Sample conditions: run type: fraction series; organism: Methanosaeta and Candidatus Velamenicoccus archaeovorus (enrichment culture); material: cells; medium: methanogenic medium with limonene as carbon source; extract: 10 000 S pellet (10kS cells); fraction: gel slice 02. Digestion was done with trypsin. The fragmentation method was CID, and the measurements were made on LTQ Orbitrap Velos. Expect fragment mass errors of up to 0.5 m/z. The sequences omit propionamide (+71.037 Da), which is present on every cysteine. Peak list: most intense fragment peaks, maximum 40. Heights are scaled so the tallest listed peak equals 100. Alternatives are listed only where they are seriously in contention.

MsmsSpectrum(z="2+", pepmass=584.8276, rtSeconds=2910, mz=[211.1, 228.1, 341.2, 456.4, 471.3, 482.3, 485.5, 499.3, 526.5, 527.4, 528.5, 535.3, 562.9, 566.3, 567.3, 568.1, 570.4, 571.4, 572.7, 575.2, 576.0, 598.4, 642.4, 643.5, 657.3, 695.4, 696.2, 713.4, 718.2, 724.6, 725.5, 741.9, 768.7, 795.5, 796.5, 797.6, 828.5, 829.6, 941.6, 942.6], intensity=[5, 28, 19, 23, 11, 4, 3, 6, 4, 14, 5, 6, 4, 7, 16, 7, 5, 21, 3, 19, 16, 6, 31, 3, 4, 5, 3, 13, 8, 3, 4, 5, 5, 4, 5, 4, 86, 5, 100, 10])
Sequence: VQIWADPALR [confident, 99%]
Mods: none
Formula: C54H85N15O14
Explained intensity: 76%
Bond coverage: 6 of 9
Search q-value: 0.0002
Peak labels: 456.4 = y4; 571.4 = y5; 642.4 = y6; 828.5 = y7; 941.6 = y8; 471.3 = y8²⁺; 535.3 = y9²⁺; 228.1 = b2; 341.2 = b3; 527.4 = b4; 598.4 = b5; 713.4 = b6; 211.1 = b2-NH3; 695.4 = b6-H2O; 499.3 = a4; 570.4 = a5; 528.5 = b4 isotope; 643.5 = y6 isotope; 696.2 = b6-H2O isotope; 829.6 = y7 isotope; 942.6 = y8 isotope